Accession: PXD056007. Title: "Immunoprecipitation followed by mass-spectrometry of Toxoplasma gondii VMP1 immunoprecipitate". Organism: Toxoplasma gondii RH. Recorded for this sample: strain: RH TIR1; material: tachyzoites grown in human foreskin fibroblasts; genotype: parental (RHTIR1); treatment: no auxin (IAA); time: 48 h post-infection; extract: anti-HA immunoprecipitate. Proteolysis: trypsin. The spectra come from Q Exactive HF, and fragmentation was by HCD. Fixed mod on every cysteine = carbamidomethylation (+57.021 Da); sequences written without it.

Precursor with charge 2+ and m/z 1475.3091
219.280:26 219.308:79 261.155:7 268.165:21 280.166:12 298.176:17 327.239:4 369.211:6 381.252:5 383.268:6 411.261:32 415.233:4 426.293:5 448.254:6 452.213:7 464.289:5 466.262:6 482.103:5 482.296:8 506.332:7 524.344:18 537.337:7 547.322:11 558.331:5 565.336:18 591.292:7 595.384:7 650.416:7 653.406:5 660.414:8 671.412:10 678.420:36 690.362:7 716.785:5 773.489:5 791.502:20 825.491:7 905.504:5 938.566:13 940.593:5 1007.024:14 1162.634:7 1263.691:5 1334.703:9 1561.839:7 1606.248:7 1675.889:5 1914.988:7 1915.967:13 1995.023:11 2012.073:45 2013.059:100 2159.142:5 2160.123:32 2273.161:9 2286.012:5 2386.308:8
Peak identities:
- 261.155: y2
- 268.165: b3
- 280.166: int PTV-H2O
- 298.176: int PTV
- 369.211: int VAPT
- 411.261: int PTVL
- 448.254: b5-H2O
- 452.213: int PPAAD
- 466.262: b5
- 524.344: int PTVLI
- 537.337: a6
- 547.322: b6-H2O
- 565.336: b6
- 591.292: y5
- 660.414: b7-H2O
- 671.412: int PTVLIF
- 678.420: b7
- 690.362: y6
- 773.489: b8-H2O
- 791.502: b8
- 938.566: b9
- 1675.889: y16
- 1914.988: y19
- 1995.023: y20-NH3
- 2012.073: y20
- 2159.142: y21
Peptide call: PVAPTVLIFPPAADQVATGTVTIVCVANK
ID confidence: 90%
Mods: only the fixed ones; Calculated monoisotopic mass: 2948.6045 Da; Precursor error: -0.3 ppm; Intensity explained: 46%; Bonds covered: 11 of 28; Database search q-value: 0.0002; Measured neutral mass: 2948.604 Da; Termini: one end was not made by the enzyme; Order taken from the database: P1-A3, P4-T5, P11-A13, D14-I23, C25-A27, N28-K29